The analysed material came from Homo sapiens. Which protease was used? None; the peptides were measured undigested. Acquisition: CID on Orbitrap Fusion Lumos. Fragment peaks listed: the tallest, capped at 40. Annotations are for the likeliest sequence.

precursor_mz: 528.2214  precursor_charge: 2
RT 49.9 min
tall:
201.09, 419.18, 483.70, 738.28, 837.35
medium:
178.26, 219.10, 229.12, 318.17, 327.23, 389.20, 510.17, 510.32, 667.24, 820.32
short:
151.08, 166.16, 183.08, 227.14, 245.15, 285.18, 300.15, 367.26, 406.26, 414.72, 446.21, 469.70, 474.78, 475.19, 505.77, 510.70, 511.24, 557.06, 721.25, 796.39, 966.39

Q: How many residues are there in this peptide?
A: 9 residues long.

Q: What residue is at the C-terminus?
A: That is alanine (A).

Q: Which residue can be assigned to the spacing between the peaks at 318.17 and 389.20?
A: For a gap of 71.03, the match is alanine (A), with residue mass 71.04.

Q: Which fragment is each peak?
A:
ion	m/z
y2	219.10
y3	318.17
y4	389.20
b5	667.24
b6	738.28
b7	837.35
b8	966.39
y2-H2O	201.09
y3-H2O	300.15
b6-NH3	721.25
b7-NH3	820.32
int(VE)	229.12

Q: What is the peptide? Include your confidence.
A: M[Oxidation]EENFAVEA [very high]

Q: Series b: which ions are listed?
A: b5, b6, b7 and b8.

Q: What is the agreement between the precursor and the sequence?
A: Error +0.5 ppm vs. calculated m/z 528.2211.

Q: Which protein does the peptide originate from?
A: Vimentin (VIM, P08670), residues 347 to 355.